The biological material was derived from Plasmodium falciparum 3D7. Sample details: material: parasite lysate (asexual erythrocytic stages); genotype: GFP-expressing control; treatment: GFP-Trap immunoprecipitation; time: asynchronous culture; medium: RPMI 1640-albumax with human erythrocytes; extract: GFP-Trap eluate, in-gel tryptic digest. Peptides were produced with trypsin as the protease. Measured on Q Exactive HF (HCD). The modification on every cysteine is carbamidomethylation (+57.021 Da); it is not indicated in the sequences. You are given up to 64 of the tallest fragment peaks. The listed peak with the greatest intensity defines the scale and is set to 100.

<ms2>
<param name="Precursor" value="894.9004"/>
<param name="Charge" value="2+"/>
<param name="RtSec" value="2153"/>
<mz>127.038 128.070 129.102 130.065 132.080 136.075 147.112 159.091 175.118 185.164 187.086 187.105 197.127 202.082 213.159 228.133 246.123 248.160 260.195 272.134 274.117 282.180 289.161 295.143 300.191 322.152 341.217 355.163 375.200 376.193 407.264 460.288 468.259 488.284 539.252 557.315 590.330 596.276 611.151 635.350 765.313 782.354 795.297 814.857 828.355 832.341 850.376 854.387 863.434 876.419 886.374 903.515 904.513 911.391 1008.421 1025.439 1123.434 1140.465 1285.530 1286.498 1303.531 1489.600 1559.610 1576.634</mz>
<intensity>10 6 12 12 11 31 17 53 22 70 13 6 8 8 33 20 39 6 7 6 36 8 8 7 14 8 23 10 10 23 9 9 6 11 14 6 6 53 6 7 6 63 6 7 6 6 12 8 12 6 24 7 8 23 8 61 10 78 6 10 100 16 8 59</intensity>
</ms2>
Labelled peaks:
- 175.118: y1 +R
- 289.161: y2 +N
- 376.193: y3 +S
- 539.252: y4 +Y
- 596.276: y5 +G
- 782.354: y6 +W
- 911.391: y7 +E
- 1025.439: y8 +N
- 1140.465: y9 +D
- 1303.531: y10 +Y
- 1489.600: y11 +W
- 1576.634: y12 +S
- 213.159: b2 +LV
- 300.191: b3 +S
- 272.134: y2-17
- 1008.421: y8-17
- 1123.434: y9-17
- 1285.530: y10-18
- 1286.498: y10-17
- 1559.610: y12-17
- 282.180: b3-18
- 468.259: b4-18
- 185.164: a2
- 202.082: int(SN)
- 246.123: int(SW-28)
- 274.117: int(SW)
- 136.075: Imm-Y
- 159.091: Imm-W
Likeliest peptide: LVSWYDNEWGYSNR
Match probability: 99%
Chemical formula: C82H109N21O25; Calculated monoisotopic mass: 1787.7903 Da; Matched intensity: 71%; Backbone bonds with an ion: 12 of 13; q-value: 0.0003; Protein's organism: Plasmodium falciparum; Residues whose order the peaks leave open: L1-V2